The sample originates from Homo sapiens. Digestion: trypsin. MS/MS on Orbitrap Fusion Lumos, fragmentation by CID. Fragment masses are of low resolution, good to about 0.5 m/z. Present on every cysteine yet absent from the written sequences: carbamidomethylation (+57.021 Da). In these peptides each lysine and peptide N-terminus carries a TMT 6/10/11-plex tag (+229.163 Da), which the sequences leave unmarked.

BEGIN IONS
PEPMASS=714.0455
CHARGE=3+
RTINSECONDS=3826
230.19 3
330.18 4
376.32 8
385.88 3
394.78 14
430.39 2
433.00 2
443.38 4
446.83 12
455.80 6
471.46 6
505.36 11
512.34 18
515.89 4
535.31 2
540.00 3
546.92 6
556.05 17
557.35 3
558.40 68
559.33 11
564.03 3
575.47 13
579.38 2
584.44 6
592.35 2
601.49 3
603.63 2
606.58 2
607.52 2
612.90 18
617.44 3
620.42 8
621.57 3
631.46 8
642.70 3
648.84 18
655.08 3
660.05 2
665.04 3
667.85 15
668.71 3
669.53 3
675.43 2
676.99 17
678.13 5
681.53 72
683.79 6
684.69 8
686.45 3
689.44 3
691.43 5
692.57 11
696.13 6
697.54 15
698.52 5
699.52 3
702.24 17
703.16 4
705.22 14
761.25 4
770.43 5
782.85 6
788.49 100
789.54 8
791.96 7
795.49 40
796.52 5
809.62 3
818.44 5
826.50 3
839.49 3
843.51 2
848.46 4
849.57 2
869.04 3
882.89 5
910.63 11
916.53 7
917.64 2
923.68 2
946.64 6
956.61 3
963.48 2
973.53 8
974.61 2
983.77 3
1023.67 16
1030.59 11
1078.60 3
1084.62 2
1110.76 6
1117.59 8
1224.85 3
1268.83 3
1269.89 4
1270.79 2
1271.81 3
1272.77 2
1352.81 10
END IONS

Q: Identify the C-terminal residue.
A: Arginine (R).

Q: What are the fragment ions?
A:
ion	m/z
y7^2	394.78
b2	430.39
y4	505.36
b8^2	512.34
y10^2	515.89
b9^2	556.05
b3	558.40
b10-H2O^2	575.47
b10^2	584.44
b11^2	612.90
y5	620.42
y5 isotope	621.57
b12-H2O^2	667.85
b12^2	676.99
y6	691.43
y7-H2O	770.43
y7	788.49
y7 isotope	789.54
y16^2	791.96
b6	839.49
b16^2	869.04
b7	910.63
y8	916.53
y8 isotope	917.64
y9	973.53
b8	1023.67
y10	1030.59
b9	1110.76
y11	1117.59
b11	1224.85
b12	1352.81

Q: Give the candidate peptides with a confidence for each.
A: SLQPPSALSGGQPADTQTR 0.99